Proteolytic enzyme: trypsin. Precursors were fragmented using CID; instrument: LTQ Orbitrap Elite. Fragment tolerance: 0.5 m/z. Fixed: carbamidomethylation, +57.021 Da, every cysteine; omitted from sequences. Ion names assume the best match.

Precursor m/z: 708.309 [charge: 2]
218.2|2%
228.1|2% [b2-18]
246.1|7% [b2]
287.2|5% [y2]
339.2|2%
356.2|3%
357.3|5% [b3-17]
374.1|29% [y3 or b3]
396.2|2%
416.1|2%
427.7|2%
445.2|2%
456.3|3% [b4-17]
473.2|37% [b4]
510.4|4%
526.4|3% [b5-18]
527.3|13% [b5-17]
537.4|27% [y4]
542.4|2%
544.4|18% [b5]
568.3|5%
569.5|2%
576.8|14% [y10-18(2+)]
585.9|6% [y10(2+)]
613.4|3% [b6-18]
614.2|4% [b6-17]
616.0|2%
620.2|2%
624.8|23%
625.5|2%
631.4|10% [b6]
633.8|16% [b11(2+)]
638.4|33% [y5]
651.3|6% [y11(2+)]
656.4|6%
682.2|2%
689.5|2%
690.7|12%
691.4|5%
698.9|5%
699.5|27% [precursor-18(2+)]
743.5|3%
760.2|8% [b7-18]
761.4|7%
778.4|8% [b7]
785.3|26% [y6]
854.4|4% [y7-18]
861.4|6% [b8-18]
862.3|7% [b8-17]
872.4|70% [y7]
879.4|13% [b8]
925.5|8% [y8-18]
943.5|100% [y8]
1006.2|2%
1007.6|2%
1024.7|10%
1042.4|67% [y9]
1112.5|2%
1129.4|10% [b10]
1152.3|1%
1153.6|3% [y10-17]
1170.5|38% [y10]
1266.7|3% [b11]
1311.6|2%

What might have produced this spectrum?
NMQVASFTYSHM
Assignment confidence: almost certain, 99%

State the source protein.
Vitellogenin (vtg1, Q92093), residues 580 to 591; number of other genes with the same peptide: 33.

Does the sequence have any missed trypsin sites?
No missed sites.

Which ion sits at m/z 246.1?
m/z 246.1 is labelled b2, which refers to the first 2 residues (NM), charge 1+.

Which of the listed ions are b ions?
b2, b4, b5, b6, b7, b8, b10 and b11.